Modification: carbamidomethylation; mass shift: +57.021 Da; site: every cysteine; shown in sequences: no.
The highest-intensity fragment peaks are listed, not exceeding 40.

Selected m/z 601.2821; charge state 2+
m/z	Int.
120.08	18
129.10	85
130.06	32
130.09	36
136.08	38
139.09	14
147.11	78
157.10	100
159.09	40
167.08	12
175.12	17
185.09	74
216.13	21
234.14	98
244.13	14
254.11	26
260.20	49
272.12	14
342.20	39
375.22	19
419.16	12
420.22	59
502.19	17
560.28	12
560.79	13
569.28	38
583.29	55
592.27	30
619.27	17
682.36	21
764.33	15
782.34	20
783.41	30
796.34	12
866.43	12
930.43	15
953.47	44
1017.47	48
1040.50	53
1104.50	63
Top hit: PSSM[Oxidation]TVYWSK
How sure: almost certain
Other candidates: none
Modified residues: oxidation on M4
Elemental formula: C54H80N12O17S
Explained intensity: 84%
Backbone bonds with an ion: 9 of 9
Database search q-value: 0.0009
Residues the ladder does not order: none
Assigned peaks: 129.10 = y1-H2O | 130.09 = y1-NH3 | 136.08 = Y immonium | 147.11 = y1 | 157.10 = a2 | 159.09 = W immonium | 167.08 = b2-H2O | 185.09 = b2 | 216.13 = y2-H2O | 234.14 = y2 | 244.13 = a3 | 254.11 = b3-H2O | 272.12 = b3 | 419.16 = b4 | 420.22 = y3 | 502.19 = b5-H2O | 569.28 = p-CH4SO^2+ | 583.29 = y4 | 592.27 = p-H2O^2+ | 619.27 = b6 | 682.36 = y5 | 764.33 = b7-H2O | 782.34 = b7 | 783.41 = y6 | 866.43 = y7-CH4SO | 930.43 = y7 | 953.47 = y8-CH4SO | 1017.47 = y8 | 1040.50 = y9-CH4SO | 1104.50 = y9

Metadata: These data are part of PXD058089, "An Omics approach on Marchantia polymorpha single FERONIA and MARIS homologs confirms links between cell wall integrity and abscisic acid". Sample: Marchantia polymorpha. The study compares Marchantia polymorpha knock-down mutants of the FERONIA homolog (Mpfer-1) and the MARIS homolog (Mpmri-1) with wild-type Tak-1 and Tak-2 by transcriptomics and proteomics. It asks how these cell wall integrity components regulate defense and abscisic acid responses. The sample: run type: fraction series; material: thallus with rhizoids; pooled conditions: Tak-1, Tak-2, Mpfer-1, Mpmri-1; extract: strong cation exchange fractionation; fraction: SCX fraction 7. The digesting enzyme was trypsin. The mass spectrometer used was Q Exactive Plus, with HCD as the fragmentation method.